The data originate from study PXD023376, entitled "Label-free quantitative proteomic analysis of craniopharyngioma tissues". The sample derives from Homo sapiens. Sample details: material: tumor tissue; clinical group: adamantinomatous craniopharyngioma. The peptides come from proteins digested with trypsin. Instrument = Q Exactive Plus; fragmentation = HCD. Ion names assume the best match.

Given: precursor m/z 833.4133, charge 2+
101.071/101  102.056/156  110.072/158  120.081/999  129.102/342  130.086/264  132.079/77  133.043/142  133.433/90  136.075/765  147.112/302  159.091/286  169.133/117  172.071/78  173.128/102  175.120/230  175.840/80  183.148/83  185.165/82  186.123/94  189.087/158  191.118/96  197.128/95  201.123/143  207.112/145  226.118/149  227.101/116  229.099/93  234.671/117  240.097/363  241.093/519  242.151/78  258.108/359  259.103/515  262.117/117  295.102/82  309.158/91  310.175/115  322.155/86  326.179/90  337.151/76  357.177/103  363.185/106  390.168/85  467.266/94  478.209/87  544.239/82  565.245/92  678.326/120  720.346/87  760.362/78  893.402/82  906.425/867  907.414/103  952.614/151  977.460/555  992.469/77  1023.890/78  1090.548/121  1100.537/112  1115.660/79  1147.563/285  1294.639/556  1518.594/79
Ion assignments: 147.112 (y1 +K), 363.185 (y3 +TD), 478.209 (y4 +D), 565.245 (y5 +S), 678.326 (y6 +L), 906.425 (y8 +PM), 977.460 (y9 +A), 1090.548 (y10 +L), 1147.563 (y11 +G), 1294.639 (y12 +F), 172.071 (b2 +GN), 259.103 (b3 +S), 129.102 (y1-H2O), 130.086 (y1-NH3), 241.093 (b3-H2O), 173.128 (int(SI-CO)), 201.123 (int(SI)), 229.099 (int(PM)), 242.151 (int(GLA)), 544.239 (int(PMLSD)), 120.081 (imm(F))
Call: GNSIFGLAPMLSDTDK
Probability correct: 99%
Modified residues: none | Elemental formula: C72H116N18O25S | Precursor error: +2.4 ppm | Intensity explained: 52% | Bonds covered: 12 of 15 | Protein: Alkaline phosphatase, tissue-nonspecific isozyme (ALPL, P05186) | Residues: 392-407 | Taxon: Homo sapiens | Measured neutral mass: 1664.812 Da | Stretches of unproven order: G1-N2, P9-M10, T14-D15